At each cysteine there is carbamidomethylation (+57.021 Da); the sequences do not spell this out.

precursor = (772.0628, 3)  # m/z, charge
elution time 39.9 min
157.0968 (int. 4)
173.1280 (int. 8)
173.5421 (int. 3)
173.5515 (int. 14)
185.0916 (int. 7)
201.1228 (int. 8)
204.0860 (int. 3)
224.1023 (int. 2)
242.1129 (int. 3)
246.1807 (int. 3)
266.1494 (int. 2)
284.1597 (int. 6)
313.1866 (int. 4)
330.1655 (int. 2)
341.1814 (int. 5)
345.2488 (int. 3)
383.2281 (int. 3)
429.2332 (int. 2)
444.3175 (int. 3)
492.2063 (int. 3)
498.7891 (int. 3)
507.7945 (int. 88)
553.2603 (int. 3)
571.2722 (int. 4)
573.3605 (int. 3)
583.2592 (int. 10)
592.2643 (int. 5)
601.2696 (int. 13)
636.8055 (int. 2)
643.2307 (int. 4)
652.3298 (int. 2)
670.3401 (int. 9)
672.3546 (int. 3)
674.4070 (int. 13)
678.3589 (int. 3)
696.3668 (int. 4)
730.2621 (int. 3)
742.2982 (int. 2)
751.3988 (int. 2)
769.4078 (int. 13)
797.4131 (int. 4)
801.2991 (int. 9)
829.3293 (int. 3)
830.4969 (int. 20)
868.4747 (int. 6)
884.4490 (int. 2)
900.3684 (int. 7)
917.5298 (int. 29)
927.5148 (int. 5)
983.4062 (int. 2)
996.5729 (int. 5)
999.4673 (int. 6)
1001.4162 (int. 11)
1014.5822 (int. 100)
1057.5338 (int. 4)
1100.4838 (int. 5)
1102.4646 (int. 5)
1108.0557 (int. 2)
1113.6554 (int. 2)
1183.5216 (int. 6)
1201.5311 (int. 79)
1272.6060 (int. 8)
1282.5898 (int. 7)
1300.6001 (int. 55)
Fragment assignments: no ion series assigned
Rank 1: no reliable match
Measured neutral mass: 2313.167 Da

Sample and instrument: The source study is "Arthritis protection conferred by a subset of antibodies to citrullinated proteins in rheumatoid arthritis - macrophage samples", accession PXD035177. Sample origin: Mus musculus. Sample conditions: material: macrophage protein extract; treatment: LPS stimulation overnight; dose: 500 ng/ml LPS; extract: immunoprecipitation with biotinylated monoclonal antibody. Digestion enzyme: trypsin. Fragmentation was carried out by HCD, with Orbitrap Fusion Lumos as the instrument.